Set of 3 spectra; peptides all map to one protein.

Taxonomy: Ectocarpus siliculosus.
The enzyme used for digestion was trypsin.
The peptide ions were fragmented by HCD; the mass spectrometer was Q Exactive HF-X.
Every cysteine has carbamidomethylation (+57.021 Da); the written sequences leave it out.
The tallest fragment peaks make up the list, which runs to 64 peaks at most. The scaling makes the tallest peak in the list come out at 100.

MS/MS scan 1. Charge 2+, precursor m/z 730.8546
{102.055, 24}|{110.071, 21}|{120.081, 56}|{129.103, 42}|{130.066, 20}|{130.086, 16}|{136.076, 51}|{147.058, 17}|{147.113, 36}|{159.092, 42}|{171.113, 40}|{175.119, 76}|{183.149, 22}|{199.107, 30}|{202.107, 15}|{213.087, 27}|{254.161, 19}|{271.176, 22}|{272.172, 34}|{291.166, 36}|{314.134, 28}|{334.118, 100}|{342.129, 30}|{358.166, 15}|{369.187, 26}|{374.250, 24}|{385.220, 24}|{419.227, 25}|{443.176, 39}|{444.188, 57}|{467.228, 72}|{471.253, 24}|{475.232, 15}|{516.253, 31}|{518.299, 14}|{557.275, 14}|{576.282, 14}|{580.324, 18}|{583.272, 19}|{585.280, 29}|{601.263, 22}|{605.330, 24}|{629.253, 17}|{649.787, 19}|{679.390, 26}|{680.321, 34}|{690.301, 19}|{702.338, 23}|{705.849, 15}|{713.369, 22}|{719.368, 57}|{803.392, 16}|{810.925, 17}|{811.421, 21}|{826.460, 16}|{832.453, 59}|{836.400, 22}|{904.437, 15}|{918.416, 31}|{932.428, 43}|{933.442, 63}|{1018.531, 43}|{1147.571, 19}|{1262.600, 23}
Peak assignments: 147.11 (y1 +K) | 291.17 (y3 +GS) | 419.23 (y4 +Q) | 518.30 (y5 +V) | 605.33 (y6 +S) | 719.37 (y7 +N) | 832.45 (y8 +L) | 1018.53 (y9 +W) | 1147.57 (y10 +E) | 1262.60 (y11 +D) | 199.11 (b2 +TP) | 314.13 (b3 +D) | 443.18 (b4 +E) | 629.25 (b5 +W) | 129.10 (y1-H2O) | 130.09 (y1-NH3) | 702.34 (y7-NH3) | 171.11 (a2) | 601.26 (a5) | 342.13 (int(PDE)) | 102.06 (E immonium) | 159.09 (W immonium)
Peptide matches: {"TPDEWLNSVQGSK": "secure"}

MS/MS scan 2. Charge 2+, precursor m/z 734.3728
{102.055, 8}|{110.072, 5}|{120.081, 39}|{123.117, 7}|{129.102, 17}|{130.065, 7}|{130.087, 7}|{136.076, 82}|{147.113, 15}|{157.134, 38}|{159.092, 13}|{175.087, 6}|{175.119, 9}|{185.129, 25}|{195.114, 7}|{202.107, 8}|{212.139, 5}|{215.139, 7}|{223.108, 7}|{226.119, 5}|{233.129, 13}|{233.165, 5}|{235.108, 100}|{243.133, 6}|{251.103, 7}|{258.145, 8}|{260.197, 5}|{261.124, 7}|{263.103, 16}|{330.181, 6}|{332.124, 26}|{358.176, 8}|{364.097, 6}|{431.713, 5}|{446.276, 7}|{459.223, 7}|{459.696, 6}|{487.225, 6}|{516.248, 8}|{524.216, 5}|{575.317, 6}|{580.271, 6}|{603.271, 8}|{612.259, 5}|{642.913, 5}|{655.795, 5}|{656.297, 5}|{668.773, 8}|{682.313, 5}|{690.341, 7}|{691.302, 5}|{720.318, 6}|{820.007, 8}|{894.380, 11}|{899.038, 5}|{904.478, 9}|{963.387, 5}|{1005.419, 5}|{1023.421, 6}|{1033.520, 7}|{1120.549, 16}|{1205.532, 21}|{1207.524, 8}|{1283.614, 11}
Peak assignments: 147.11 (y1 +K) | 260.20 (y2 +I) | 446.28 (y3 +W) | 575.32 (y4 +E) | 690.34 (y5 +D) | 904.48 (y7 +TL) | 1033.52 (y8 +E) | 1120.55 (y9 +S) | 1283.61 (y10 +Y) | 185.13 (b2 +AL) | 129.10 (y1-H2O) | 130.09 (y1-NH3) | 330.18 (b3-H2O) | 157.13 (a2) | 102.06 (E immonium) | 136.08 (Y immonium) | 159.09 (W immonium)
Peptide matches: {"ALYSETLDEWIK": "secure"}

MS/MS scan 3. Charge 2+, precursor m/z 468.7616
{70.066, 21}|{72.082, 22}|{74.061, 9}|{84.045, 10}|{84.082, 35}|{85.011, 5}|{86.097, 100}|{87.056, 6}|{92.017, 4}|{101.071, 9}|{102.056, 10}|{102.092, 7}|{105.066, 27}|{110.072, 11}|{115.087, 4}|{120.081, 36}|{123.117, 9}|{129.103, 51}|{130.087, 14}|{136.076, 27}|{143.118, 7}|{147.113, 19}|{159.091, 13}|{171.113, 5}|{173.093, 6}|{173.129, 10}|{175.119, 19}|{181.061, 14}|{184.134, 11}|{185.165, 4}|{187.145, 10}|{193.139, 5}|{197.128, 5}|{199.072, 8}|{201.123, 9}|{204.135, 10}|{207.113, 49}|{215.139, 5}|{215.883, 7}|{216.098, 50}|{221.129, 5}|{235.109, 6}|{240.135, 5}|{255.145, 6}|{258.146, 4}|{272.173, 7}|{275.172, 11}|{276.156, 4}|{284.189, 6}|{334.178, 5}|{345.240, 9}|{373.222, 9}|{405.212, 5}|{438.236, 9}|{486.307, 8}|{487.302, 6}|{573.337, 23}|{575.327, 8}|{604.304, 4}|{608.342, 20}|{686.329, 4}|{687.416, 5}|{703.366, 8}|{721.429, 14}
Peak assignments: 147.11 (y1 +K) | 204.14 (y2 +G) | 275.17 (y3 +A) | 438.24 (y4 +Y) | 608.34 (y6 +GL) | 721.43 (y7 +I) | 216.10 (b2 +SQ) | 129.10 (y1-H2O) | 130.09 (y1-NH3) | 258.15 (y3-NH3) | 199.07 (b2-NH3) | 334.18 (int(GLY)) | 405.21 (int(GLYA)) | 84.05 (Q-NH3 immonium) | 84.08 (K-NH3 immonium) | 86.10 (L/I immonium) | 101.07 (Q immonium) | 136.08 (Y immonium)
Peptide matches: {"SQIGLYAGK": "secure"}

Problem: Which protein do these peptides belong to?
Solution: Large ribosomal subunit protein bL28m (Esi_0098_0052, D7G9G5).

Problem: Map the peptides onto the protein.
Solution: SQIGLYAGK (31-39), ALYSETLDEWIK (66-77), TPDEWLNSVQGSK (101-113).

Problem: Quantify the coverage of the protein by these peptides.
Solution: 34 of 154 residues covered (22%).